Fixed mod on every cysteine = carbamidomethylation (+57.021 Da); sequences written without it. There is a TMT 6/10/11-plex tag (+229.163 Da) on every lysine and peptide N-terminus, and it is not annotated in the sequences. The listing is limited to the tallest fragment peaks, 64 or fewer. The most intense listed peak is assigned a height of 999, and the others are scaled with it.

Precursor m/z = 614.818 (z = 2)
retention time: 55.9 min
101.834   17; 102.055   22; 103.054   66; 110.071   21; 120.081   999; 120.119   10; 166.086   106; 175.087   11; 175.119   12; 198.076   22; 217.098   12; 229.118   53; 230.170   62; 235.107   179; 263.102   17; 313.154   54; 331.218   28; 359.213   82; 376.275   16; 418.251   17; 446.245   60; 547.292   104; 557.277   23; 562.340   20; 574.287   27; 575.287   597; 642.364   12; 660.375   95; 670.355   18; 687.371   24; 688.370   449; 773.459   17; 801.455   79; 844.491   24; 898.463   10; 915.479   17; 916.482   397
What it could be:
* ESEIIDFF | 99%
Theoretical neutral mass: 1227.6226 Da | Matched intensity: 92% | Observed mass: 1227.621 Da | Order not shown by the fragments: none
Peak identities:
101.834   17 "?"; 102.055   22 "imm. E"; 103.054   66 "?"; 110.071   21 "?"; 120.081   999 "imm. F"; 120.119   10 "?"; 166.086   106 "y1"; 175.087   11 "?"; 175.119   12 "?"; 198.076   22 "?"; 217.098   12 "?"; 229.118   53 "internal ID"; 230.170   62 "tag ion"; 235.107   179 "internal DF-28"; 263.102   17 "internal DF"; 313.154   54 "y2"; 331.218   28 "a1"; 359.213   82 "b1"; 376.275   16 "?"; 418.251   17 "a2"; 446.245   60 "b2"; 547.292   104 "a3"; 557.277   23 "b3-18"; 562.340   20 "?"; 574.287   27 "?"; 575.287   597 "b3"; 642.364   12 "?"; 660.375   95 "a4"; 670.355   18 "b4-18"; 687.371   24 "?"; 688.370   449 "b4"; 773.459   17 "a5"; 801.455   79 "b5"; 844.491   24 "?"; 898.463   10 "b6-18"; 915.479   17 "?"; 916.482   397 "b6"

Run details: Organism of origin: Homo sapiens. Recorded for this sample: run type: fraction series; material: synovial tissue; mixed groups: rheumatoid arthritis pools and osteoarthritis pools; extract: high pH reversed-phase peptide fraction. Proteolysis was carried out with trypsin. Instrument = Q Exactive; fragmentation = HCD.